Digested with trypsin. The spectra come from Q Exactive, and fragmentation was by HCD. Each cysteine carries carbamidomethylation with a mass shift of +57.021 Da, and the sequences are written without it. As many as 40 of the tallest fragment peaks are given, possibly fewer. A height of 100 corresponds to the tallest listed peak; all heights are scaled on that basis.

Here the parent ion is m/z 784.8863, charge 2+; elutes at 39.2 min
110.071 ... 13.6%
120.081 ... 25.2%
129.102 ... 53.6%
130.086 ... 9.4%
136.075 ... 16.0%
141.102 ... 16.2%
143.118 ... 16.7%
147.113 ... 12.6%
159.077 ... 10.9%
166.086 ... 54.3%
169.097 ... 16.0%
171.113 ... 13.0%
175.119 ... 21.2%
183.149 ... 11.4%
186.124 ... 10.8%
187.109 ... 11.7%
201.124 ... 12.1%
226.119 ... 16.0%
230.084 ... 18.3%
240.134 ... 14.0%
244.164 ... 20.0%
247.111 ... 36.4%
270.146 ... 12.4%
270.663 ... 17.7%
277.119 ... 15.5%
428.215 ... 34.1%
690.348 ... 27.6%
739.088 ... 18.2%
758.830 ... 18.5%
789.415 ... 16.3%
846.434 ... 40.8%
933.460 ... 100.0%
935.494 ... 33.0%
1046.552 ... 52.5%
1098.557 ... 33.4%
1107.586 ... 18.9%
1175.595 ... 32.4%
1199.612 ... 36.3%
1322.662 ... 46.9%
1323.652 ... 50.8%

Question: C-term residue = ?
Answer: Arginine [R].

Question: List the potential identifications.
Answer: {"VM[Oxidation]FEISGVSEEVAR": "99%"}

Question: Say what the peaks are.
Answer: 175.119 is y1 | 690.348 is y6 | 789.415 is y7 | 846.434 is y8 | 933.460 is y9 | 1046.552 is y10 | 1175.595 is y11 | 1322.662 is y12 | 247.111 is b2 | 120.081 is imm(F)